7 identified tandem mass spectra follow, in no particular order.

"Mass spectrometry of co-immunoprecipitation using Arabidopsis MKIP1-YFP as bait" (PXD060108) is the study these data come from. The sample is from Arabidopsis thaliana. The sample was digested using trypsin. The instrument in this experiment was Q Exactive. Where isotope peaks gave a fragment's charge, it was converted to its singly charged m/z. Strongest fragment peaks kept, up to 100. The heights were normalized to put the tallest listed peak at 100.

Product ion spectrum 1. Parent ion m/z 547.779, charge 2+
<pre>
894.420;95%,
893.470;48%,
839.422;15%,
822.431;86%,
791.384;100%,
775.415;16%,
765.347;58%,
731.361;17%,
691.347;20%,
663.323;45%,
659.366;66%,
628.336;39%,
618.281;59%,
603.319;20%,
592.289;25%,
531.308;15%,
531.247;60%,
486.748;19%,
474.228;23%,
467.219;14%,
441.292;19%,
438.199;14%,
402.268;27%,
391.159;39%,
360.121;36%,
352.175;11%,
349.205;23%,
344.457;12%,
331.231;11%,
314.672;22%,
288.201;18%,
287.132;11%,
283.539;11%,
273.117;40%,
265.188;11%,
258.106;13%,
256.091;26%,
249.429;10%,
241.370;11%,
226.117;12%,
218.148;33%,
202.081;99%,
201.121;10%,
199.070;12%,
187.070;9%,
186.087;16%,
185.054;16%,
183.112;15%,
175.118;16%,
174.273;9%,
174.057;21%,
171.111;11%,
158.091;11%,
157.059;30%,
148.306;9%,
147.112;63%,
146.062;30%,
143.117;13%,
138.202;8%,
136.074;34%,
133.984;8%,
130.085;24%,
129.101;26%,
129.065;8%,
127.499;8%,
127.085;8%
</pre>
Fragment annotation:
* 129.101 = y1-H2O
* 130.085 = y1-NH3
* 136.074 = imm. Y
* 147.112 = y1
* 185.054 = b2-NH3
* 201.121 = y2-NH3
* 202.081 = b2
* 218.148 = y2
* 256.091 = b3-NH3
* 273.117 = b3
* 331.231 = y3
* 402.268 = y4
* 531.308 = y5
* 659.366 = y6
* 822.431 = y7
* 893.470 = y8
What it could be:
1) SNAYQEAIAK (0.99)

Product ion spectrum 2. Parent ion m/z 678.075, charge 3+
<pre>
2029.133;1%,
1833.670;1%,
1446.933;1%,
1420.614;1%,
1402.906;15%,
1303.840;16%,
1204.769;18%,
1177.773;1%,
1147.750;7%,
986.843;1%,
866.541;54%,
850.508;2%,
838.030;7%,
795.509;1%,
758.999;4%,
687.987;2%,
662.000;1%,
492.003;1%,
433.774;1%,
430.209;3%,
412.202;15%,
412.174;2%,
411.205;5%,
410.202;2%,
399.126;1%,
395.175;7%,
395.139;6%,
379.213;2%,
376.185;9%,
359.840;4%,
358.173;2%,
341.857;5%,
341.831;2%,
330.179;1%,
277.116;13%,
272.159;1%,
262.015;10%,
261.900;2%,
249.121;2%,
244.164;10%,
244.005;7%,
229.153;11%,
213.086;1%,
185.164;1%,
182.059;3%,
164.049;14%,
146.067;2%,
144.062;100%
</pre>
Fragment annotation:
* 244.164 = y2
* 1147.750 = y10
* 1204.769 = y11
* 1303.840 = y12
* 1402.906 = y13
What it could be:
1) GATESAIVVGPTLLRPILPK (0.90)

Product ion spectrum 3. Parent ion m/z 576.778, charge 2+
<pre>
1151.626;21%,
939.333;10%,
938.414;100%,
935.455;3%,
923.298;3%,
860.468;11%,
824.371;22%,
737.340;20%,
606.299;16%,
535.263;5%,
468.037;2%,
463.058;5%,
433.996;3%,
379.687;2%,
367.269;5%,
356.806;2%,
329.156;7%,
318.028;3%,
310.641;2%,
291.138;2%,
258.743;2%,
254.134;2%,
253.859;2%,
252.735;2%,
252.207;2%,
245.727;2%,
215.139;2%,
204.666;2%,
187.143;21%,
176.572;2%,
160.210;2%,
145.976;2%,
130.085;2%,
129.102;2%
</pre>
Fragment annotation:
* 187.143 = a2
* 215.139 = b2
* 535.263 = y4
* 606.299 = y5
* 737.340 = y6
* 824.371 = y7
* 938.414 = y8
What it could be:
1) TINSMAQMTR (0.99)

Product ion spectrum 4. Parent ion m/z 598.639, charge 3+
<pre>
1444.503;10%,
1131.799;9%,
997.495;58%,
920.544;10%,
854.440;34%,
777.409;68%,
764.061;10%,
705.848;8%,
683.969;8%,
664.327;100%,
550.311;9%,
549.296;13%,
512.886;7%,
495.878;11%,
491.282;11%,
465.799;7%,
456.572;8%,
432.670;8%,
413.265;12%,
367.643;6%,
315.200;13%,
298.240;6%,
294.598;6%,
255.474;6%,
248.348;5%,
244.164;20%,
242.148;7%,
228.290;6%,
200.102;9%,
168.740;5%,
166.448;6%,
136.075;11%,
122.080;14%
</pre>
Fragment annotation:
* 136.075 = imm. Y
* 200.102 = QA internal
* 242.148 = LQ internal
* 244.164 = y2
* 315.200 = y3
* 549.296 = y5
* 664.327 = y6
* 777.409 = y7
* 854.440 = b9
* 997.495 = y9
What it could be:
1) GDLQALAQGYIDSFAPK (0.90)

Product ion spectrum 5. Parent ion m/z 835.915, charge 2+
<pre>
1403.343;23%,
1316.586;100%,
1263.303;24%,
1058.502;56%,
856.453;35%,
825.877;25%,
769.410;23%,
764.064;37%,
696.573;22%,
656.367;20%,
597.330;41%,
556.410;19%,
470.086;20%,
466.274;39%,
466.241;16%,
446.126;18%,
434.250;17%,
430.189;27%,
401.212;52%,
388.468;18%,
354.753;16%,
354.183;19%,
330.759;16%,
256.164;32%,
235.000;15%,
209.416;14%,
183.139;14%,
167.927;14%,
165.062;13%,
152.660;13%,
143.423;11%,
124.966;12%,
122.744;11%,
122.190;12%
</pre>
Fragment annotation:
* 256.164 = b3
* 401.212 = y3
* 597.330 = y5
* 769.410 = y7
* 856.453 = y8
* 1058.502 = y10
* 1316.586 = y12
What it could be:
1) VVGVEEDSSTAPVPER (0.90)

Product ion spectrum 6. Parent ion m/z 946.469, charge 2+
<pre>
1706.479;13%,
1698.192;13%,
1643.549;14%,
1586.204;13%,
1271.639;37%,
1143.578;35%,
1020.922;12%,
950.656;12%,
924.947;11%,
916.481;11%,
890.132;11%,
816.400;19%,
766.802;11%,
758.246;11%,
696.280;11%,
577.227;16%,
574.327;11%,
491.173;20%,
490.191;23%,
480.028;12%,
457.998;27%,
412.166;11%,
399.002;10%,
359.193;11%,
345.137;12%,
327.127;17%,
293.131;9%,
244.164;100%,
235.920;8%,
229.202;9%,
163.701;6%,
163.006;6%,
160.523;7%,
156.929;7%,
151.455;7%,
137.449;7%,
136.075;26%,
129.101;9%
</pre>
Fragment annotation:
* 129.101 = y1-H2O
* 136.075 = imm. Y
* 244.164 = y2
* 327.127 = b3-H2O
* 345.137 = b3
* 359.193 = y3
* 490.191 = b4-H2O
* 491.173 = b4-NH3
* 816.400 = y7
* 1143.578 = y10
* 1271.639 = y11
What it could be:
1) QDTYIQEVVNETLDPK (0.90)

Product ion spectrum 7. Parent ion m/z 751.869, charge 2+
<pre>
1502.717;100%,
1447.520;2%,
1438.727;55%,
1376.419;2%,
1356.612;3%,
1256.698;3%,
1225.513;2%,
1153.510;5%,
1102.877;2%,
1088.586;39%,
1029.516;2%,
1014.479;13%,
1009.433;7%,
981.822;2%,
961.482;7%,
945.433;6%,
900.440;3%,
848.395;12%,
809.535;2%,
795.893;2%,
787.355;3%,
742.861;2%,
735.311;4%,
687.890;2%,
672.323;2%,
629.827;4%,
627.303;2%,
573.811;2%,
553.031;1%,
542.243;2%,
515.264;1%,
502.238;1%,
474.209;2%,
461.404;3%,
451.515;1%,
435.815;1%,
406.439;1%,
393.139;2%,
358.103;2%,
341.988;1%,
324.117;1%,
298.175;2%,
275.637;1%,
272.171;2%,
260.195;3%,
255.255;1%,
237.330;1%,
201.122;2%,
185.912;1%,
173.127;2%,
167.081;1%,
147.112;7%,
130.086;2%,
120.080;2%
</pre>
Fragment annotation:
* 120.080 = imm. F
* 130.086 = y1-NH3
* 147.112 = y1
* 260.195 = y2
* 474.209 = b3
* 515.264 = y9++
* 742.861 = prec-H2O++
* 945.433 = b8-CH4SO
* 1009.433 = b8
* 1029.516 = y9
* 1225.513 = b10-H2O
* 1356.612 = b11
* 1502.717 = prec
What it could be:
1) [Acetyl]-M[Oxidation]QRPPPEDFSLK (0.90)